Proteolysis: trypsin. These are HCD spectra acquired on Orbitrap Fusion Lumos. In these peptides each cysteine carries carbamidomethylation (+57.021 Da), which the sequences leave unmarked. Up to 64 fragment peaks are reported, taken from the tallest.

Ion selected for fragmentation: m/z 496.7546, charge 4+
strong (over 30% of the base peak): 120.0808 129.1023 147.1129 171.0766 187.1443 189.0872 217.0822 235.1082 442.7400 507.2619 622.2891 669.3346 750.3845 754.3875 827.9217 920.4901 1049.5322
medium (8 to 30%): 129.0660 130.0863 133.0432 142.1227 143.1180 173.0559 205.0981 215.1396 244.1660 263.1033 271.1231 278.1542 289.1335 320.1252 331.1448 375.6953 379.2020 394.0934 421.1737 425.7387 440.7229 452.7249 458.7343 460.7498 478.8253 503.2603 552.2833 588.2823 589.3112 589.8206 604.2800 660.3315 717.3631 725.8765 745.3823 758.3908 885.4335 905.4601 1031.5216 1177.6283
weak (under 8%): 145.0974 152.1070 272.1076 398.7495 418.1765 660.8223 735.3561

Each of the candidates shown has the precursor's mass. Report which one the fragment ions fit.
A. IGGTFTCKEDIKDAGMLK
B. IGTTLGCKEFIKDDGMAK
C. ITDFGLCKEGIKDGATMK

C. Counting the matched b and y ions gives 1 for A, 1 for B and 19 for C.

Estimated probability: 0.99
Assigned peaks: y1 = 147.11; y2 = 278.15; y3 = 379.20; y5 = 507.26; y6 = 622.29; y7 = 750.38; y7(2+) = 375.70; y9 = 920.49; y9(2+) = 460.75; y10 = 1049.53; y11 = 1177.63; y12(2+) = 669.33; y13(2+) = 725.88; y14(2+) = 754.39; y14(3+) = 503.26; y15(2+) = 827.92; y15(3+) = 552.28; y16(2+) = 885.43; b2 = 215.14; y1-18 = 129.10; y1-17 = 130.09; y6-18 = 604.28; y10-18 = 1031.52; y12-18(2+) = 660.33; y12-17(2+) = 660.82; y13-17(2+) = 717.36; y14-18(2+) = 745.38; a2 = 187.14; internal GA = 129.07; internal DG = 173.06; internal TD-28 = 189.09; internal FG = 205.10; internal TD = 217.08; internal DF-28 = 235.11; internal DF = 263.10; internal CK = 289.13; internal DFG = 320.13; internal GLC = 331.14; internal CKE = 418.18; internal TDFG = 421.17; immonium F = 120.08; immonium C(cam) = 133.04